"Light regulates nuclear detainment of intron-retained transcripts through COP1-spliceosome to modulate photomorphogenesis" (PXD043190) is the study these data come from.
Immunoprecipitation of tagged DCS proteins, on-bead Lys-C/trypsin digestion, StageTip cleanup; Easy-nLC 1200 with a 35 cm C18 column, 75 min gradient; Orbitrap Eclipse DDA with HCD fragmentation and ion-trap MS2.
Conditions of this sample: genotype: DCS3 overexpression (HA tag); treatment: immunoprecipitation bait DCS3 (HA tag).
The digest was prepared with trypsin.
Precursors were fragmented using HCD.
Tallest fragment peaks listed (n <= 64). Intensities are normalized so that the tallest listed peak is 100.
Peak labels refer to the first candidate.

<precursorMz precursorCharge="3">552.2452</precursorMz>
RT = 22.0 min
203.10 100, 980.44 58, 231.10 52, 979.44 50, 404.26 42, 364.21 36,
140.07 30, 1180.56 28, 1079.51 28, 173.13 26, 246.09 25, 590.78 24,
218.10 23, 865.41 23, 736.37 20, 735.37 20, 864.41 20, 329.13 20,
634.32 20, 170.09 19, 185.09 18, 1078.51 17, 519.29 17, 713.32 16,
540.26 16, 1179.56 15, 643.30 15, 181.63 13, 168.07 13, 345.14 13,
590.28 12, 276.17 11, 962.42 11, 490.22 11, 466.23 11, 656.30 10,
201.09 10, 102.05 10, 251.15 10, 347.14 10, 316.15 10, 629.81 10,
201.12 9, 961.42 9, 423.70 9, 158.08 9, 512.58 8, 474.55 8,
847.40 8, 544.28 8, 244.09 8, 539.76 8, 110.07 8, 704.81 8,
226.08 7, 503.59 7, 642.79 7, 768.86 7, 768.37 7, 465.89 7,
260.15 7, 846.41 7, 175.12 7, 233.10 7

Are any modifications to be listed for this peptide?
Negative.

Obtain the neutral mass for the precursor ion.
Neutral mass = 3 × (m/z − 1.00728) = 1653.714 Da.

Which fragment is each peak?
[(102.05, "imm E"), (203.10, "a_2"), (231.10, "b_2"), (260.15, "y_4^2+"), (316.15, "internal TVD"), (329.13, "internal NMT-H2O"), (345.14, "b_3"), (347.14, "internal NMT"), (404.26, "y_3"), (423.70, "y_7-H2O^2+"), (490.22, "y_8^2+"), (519.29, "y_4"), (539.76, "y_9^2+"), (590.28, "y_10^2+"), (634.32, "y_5"), (735.37, "y_6"), (846.41, "y_7-H2O"), (864.41, "y_7"), (961.42, "y_8-H2O"), (979.44, "y_8"), (980.44, "y_8 isotope"), (1078.51, "y_9"), (1179.56, "y_10")]

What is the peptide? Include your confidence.
TENMTVDETDDTRK
Match probability: 99%

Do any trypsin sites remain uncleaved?
1 in total, after R13.

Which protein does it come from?
Putative ion channel POLLUX-like 1 (At5g02940, Q8VZM7), residues 505 to 518; it is shared, with other genes numbering 3.

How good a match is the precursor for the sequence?
The calculated m/z is 552.2457, so the error is -0.9 ppm.

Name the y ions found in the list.
y3, y4, y5, y6, y7, y8, y9 and y10.